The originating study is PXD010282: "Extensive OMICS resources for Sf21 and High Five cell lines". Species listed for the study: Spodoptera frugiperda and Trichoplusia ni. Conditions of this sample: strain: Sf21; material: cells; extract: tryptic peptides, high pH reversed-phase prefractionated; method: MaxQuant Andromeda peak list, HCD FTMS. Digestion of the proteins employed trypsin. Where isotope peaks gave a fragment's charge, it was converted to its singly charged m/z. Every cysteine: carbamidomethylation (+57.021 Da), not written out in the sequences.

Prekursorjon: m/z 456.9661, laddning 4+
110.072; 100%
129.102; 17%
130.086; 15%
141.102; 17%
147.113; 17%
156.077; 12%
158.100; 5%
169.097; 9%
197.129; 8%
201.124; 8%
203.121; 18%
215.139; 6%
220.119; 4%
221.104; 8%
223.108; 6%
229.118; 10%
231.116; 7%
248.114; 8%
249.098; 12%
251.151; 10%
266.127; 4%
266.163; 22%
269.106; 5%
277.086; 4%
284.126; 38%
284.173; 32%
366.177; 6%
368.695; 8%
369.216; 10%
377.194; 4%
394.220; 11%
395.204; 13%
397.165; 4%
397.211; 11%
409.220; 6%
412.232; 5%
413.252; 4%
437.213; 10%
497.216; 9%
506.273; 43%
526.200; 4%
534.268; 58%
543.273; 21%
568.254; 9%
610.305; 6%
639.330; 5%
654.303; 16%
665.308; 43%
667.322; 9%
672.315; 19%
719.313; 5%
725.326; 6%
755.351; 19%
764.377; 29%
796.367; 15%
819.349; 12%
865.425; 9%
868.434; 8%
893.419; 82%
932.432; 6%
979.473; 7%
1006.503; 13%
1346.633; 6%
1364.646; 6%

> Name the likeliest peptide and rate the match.
1. PADLHMVEIM[Oxidation]EMQHK (very strong, 99%)

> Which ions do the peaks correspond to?
110.072	imm. H
129.102	y1-H2O
130.086	y1-NH3
141.102	a2
147.113	y1
169.097	b2
201.124	DL-CO internal
203.121	MV-CO internal
229.118	DL internal
231.116	MV internal
251.151	LH internal
266.127	QH internal
266.163	y2-H2O
269.106	HM internal
277.086	M[Oxidation]E internal
284.126	b3
284.173	y2
366.177	DLH internal
369.216	a4
394.220	y3-H2O
395.204	y3-NH3
397.165	MQH internal
397.211	b4
412.232	y3
437.213	ADLH internal
497.216	DLHM internal
506.273	a5
534.268	b5
543.273	y4
654.303	y5-H2O
665.308	b6
672.315	y5
755.351	y6-CH4SO
764.377	b7
819.349	y6
865.425	a8
868.434	y7-CH4SO
893.419	b8
932.432	y7
1006.503	b9
1364.646	y11-CH4SO

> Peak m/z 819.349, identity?
At m/z 819.349: y6, corresponding to the last 6 residues (MEMQHK), charge 1+.

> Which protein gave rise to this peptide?
SFRICE_000619 (LOC118274639, A0A2H1V2E8, Spodoptera frugiperda), residues 185 to 199; number of other genes with the same peptide: 1.

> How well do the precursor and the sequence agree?
The calculated m/z equals 456.9665; accordingly, the error equals -0.8 ppm.

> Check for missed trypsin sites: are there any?
The peptide contains none.